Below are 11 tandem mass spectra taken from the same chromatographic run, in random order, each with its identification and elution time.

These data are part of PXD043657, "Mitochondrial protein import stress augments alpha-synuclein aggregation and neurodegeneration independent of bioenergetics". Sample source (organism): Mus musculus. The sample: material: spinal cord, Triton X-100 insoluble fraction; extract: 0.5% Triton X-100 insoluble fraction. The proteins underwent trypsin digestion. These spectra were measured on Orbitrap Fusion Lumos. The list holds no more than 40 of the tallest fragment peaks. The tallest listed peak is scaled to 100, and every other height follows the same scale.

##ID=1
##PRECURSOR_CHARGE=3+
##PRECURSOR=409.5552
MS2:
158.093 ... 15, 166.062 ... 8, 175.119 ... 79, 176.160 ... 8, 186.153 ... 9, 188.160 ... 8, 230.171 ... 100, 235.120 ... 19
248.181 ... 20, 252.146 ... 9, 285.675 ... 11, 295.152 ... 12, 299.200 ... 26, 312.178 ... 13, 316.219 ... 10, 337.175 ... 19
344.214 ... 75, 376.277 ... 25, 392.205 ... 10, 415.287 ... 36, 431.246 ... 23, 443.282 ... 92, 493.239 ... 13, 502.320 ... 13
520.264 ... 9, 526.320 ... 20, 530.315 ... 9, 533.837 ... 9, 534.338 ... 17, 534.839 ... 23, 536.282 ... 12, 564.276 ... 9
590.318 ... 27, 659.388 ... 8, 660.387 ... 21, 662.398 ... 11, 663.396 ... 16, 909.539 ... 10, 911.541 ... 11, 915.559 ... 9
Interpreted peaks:
y1-NH3: 158.093
y1: 175.119
tag ion: 230.171
int PH: 235.120
y2-NH3: 295.152
y2: 312.178
a1: 316.219
b1: 344.214
y3-NH3: 392.205
a2: 415.287
b2: 443.282
y4-H2O: 520.264
b3-CH4SO: 526.320
b3: 590.318
Leading candidate: [+229.1629]-NVM[+15.9949]VEPHR
Confidence in the match: 0.98
Elution time: 24.4 minutes

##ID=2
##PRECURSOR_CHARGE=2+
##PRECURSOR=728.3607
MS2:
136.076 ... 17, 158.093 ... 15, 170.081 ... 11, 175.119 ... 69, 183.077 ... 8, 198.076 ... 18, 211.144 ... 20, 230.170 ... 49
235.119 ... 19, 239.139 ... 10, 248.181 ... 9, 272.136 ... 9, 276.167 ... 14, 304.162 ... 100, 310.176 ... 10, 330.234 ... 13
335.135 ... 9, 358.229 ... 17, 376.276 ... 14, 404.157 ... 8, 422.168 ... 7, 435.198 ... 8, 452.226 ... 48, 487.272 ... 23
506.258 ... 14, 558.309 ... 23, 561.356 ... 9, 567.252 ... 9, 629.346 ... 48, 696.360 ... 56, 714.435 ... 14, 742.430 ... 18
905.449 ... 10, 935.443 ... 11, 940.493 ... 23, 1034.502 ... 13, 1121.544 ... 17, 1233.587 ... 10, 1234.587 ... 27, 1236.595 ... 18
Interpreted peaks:
imm Y: 136.076
y1-NH3: 158.093
y1: 175.119
tag ion: 230.170
y2-NH3: 272.136
a1: 330.234
b1: 358.229
y3-NH3: 435.198
y3: 452.226
b2: 487.272
b3: 558.309
y4: 567.252
b4: 629.346
precursor-CH4SO(2+): 696.360
a5: 714.435
b5: 742.430
y8-CH4SO: 905.449
b7-CH4SO: 940.493
Leading candidate: [+229.1629]-QEAAIM[+15.9949]DYNR
Confidence in the match: 0.99
Elution time: 44.6 minutes

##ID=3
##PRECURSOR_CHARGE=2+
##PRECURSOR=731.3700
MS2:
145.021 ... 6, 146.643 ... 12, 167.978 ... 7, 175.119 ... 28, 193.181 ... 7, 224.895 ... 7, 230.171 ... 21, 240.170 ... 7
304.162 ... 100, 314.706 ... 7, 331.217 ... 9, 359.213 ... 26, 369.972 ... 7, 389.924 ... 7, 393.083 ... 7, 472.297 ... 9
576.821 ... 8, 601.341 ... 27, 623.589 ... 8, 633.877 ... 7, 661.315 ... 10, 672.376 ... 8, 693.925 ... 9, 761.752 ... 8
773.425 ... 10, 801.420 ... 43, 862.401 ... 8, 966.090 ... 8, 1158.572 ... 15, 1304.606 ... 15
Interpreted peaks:
y1: 175.119
tag ion: 230.171
y2: 304.162
a1: 331.217
b1: 359.213
b2: 472.297
b3: 601.341
y5: 661.315
b4: 672.376
a5: 773.425
b5: 801.420
b8: 1158.572
Leading candidate: [+229.1629]-ELEAELEDER
Confidence in the match: 0.99
Elution time: 77.1 minutes

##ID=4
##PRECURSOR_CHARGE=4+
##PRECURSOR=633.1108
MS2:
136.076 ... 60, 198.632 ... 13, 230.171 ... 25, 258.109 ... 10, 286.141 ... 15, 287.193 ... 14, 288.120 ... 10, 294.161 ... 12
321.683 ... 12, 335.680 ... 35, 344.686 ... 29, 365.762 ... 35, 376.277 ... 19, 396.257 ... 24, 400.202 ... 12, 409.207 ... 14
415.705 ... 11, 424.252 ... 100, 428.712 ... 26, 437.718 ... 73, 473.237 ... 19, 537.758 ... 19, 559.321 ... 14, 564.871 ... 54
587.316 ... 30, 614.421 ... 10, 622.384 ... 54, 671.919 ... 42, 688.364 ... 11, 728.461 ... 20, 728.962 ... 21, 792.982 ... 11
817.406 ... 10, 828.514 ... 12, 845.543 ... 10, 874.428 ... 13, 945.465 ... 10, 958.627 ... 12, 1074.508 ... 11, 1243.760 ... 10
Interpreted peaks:
imm Y: 136.076
tag ion: 230.171
int EGA: 258.109
int VDA: 286.141
b1: 287.193
int TEG: 288.120
b3(2+): 294.161
b4-H2O(2+): 335.680
b4(2+): 344.686
y4(2+): 365.762
y1: 376.277
a2: 396.257
b5-H2O(2+): 400.202
b5(2+): 409.207
b2: 424.252
b6-H2O(2+): 428.712
b6(2+): 437.718
b7(2+): 473.237
b8(2+): 537.758
a3: 559.321
y8(2+): 564.871
b3: 587.316
y3-NH3: 614.421
y9(2+): 622.384
y10(2+): 671.919
b4: 688.364
y11(2+): 728.461
y11(2+) 13C: 728.962
y12(2+): 792.982
b5: 817.406
y5: 845.543
b6: 874.428
b7: 945.465
y6: 958.627
b8: 1074.508
y9: 1243.760
Leading candidate: [+229.1629]-GHYTEGAELVDAVLDVVRK[+229.1629]
Confidence in the match: 0.99
Elution time: 121.5 minutes

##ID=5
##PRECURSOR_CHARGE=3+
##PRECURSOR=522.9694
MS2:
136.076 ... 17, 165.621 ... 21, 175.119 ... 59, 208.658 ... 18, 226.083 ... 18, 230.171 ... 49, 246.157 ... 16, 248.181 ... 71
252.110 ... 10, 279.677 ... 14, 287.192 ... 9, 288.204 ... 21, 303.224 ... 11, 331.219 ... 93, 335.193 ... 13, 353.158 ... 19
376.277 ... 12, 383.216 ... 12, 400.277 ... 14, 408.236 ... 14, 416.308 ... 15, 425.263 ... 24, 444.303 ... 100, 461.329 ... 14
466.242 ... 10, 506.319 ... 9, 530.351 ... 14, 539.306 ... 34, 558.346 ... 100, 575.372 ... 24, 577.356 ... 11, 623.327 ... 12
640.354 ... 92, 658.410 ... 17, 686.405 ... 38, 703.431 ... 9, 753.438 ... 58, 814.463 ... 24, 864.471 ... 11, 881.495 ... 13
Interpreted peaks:
y1: 175.119
tag ion: 230.171
int NH: 252.110
y2: 288.204
a1: 303.224
b1: 331.219
int TNH: 353.158
y3-NH3: 408.236
a2: 416.308
y3: 425.263
b2: 444.303
int LTNH: 466.242
a3: 530.351
y4: 539.306
b3: 558.346
y5-NH3: 623.327
y5: 640.354
a4: 658.410
b4: 686.405
y6: 753.438
b5: 814.463
y7-NH3: 864.471
y7: 881.495
Leading candidate: [+229.1629]-TLNQQLTNHIR
Confidence in the match: 0.99
Elution time: 55.9 minutes

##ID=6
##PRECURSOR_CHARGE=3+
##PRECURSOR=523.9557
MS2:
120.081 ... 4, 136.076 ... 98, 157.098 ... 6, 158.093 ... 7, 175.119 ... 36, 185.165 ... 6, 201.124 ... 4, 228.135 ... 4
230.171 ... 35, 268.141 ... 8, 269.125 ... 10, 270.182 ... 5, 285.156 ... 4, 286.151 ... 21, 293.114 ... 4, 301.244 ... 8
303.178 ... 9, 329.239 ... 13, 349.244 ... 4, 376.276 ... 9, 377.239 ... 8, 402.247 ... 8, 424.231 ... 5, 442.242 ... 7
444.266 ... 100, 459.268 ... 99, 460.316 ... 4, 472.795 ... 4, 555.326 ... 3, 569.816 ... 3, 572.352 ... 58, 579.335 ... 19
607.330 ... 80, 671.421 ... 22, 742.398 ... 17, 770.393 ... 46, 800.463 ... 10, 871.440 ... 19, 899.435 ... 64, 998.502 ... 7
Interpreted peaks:
imm Y: 136.076
int GV: 157.098
y1-NH3: 158.093
y1: 175.119
int VQ: 228.135
tag ion: 230.171
int VLG: 270.182
int GVQ: 285.156
y2-NH3: 286.151
int YE: 293.114
a1: 301.244
y2: 303.178
b1: 329.239
y3: 402.247
y4-NH3: 442.242
b2: 444.266
y4: 459.268
y5-NH3: 555.326
y5: 572.352
a3: 579.335
b3: 607.330
y6: 671.421
a4: 742.398
b4: 770.393
y7: 800.463
a5: 871.440
b5: 899.435
b6: 998.502
Leading candidate: [+229.1629]-VDYYEVLGVQR
Confidence in the match: 0.99
Elution time: 95.7 minutes

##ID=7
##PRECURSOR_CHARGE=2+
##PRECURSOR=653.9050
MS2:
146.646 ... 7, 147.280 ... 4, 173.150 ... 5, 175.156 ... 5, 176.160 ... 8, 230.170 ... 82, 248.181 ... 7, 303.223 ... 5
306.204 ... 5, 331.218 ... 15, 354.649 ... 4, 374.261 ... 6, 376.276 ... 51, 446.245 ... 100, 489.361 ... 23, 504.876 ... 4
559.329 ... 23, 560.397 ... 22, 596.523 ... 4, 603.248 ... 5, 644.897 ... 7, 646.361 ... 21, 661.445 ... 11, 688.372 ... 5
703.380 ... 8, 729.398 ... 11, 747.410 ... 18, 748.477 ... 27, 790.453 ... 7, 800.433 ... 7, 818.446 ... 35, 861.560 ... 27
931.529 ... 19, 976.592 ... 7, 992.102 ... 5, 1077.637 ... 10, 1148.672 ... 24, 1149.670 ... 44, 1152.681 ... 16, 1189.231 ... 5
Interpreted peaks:
tag ion: 230.170
a1: 303.223
b1: 331.218
y1: 376.276
b2: 446.245
y2: 489.361
b3: 559.329
y3: 560.397
precursor-H2O(2+): 644.897
b4: 646.361
y4: 661.445
b5-H2O: 729.398
b5: 747.410
y5: 748.477
a6: 790.453
b6-H2O: 800.433
b6: 818.446
y6: 861.560
b7: 931.529
y7: 976.592
Leading candidate: [+229.1629]-TDISTALK[+229.1629]
Confidence in the match: 0.98
Elution time: 66.7 minutes

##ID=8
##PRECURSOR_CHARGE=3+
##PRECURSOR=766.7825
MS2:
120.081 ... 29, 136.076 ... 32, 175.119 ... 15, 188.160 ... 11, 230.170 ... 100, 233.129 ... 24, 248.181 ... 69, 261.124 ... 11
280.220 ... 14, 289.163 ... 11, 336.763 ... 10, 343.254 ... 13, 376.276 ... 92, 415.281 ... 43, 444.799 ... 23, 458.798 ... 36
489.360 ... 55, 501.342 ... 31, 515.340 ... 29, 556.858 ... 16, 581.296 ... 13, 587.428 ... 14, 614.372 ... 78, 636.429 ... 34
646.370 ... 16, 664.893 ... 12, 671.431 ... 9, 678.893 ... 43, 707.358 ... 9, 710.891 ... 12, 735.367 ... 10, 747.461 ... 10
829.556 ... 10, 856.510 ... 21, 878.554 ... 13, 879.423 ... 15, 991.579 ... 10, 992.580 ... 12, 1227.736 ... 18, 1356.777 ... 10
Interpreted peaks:
imm F: 120.081
tag ion: 230.170
y1: 376.276
b3(2+): 415.281
b4(2+): 458.798
y2: 489.360
b5(2+): 515.340
b1: 587.428
y3: 636.429
b7(2+): 646.370
b8(2+): 710.891
y4-H2O: 747.461
b3: 829.556
y5: 878.554
b7-CH4SO: 1227.736
b8-CH4SO: 1356.777
Leading candidate: [+229.1629]-K[+229.1629]IESLM[+15.9949]DEIEFLK[+229.1629]
Confidence in the match: 0.99
Elution time: 114.0 minutes

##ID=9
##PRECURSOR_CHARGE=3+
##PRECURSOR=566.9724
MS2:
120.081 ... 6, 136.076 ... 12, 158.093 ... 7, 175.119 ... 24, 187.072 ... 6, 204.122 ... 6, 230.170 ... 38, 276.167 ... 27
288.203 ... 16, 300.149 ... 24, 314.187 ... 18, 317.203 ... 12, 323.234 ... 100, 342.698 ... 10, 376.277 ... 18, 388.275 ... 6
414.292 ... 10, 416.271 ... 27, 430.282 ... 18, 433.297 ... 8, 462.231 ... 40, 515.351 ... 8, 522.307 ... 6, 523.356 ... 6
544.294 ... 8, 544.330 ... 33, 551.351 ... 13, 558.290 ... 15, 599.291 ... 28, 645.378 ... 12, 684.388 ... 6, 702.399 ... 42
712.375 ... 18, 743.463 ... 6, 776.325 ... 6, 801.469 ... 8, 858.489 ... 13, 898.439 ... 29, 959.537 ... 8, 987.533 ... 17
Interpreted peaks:
y1-NH3: 158.093
y1: 175.119
int GE: 187.072
tag ion: 230.170
y2: 276.167
y5(2+): 300.149
b1: 317.203
a2: 388.275
b2: 416.271
y4: 462.231
b3: 544.330
y5: 599.291
b4: 645.378
b5-H2O: 684.388
b5: 702.399
y6: 712.375
b6: 801.469
b7: 858.489
y8: 898.439
a8: 959.537
b8: 987.533
Leading candidate: [+229.1629]-SVQTGVGELHGETR
Confidence in the match: 0.99
Elution time: 47.9 minutes

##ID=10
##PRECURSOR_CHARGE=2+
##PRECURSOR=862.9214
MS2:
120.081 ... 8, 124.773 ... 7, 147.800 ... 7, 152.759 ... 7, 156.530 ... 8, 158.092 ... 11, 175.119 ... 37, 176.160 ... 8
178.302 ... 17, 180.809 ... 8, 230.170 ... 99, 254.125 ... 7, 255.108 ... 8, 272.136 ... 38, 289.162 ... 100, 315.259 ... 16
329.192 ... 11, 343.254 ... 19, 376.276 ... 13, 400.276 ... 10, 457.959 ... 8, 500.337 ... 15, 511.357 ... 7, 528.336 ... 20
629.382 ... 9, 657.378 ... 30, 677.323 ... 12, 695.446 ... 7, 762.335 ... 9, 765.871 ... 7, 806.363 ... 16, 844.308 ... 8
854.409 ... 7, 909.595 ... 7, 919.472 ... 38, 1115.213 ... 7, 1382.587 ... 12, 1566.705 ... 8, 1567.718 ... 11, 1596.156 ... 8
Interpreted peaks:
imm F: 120.081
y1-NH3: 158.092
y1: 175.119
tag ion: 230.170
y2-NH3: 272.136
y2: 289.162
a1: 315.259
b1: 343.254
b2: 400.276
a3: 500.337
b3: 528.336
a4: 629.382
b4: 657.378
y6: 677.323
y7: 806.363
precursor-NH3(2+): 854.409
b6: 919.472
y12: 1382.587
Leading candidate: [+229.1629]-LGQEFDETTADNR
Confidence in the match: 0.99
Elution time: 73.8 minutes

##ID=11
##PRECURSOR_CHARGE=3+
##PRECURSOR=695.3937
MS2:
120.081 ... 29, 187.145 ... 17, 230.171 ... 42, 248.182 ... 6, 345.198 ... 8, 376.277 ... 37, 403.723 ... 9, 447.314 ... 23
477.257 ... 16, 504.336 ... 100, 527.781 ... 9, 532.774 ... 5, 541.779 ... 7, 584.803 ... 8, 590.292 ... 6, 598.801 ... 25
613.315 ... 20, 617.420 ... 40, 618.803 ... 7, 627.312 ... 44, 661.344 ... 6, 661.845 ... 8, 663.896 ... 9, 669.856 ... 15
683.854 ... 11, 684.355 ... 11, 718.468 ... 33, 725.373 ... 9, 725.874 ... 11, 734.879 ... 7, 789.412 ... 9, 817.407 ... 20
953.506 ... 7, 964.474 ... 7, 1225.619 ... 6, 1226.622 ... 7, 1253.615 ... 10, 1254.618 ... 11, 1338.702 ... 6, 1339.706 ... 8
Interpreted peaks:
imm F: 120.081
tag ion: 230.171
b1: 345.198
y1: 376.277
y2: 447.314
y3: 504.336
b7-H2O(2+): 532.774
b7(2+): 541.779
b8-NH3(2+): 590.292
b8(2+): 598.801
b3-NH3: 613.315
y4: 617.420
b9-NH3(2+): 618.803
b9(2+): 627.312
b10(2+): 683.854
b10(2+) 13C: 684.355
y5: 718.468
b11-H2O(2+): 725.373
b11-H2O(2+) 13C: 725.874
b5-NH3: 817.407
b6-NH3: 964.474
a9: 1225.619
a9 13C: 1226.622
b9: 1253.615
b9 13C: 1254.618
Leading candidate: [+229.1629]-DREGFFTNGLTLGAK[+229.1629]
Confidence in the match: 0.99
Elution time: 89.3 minutes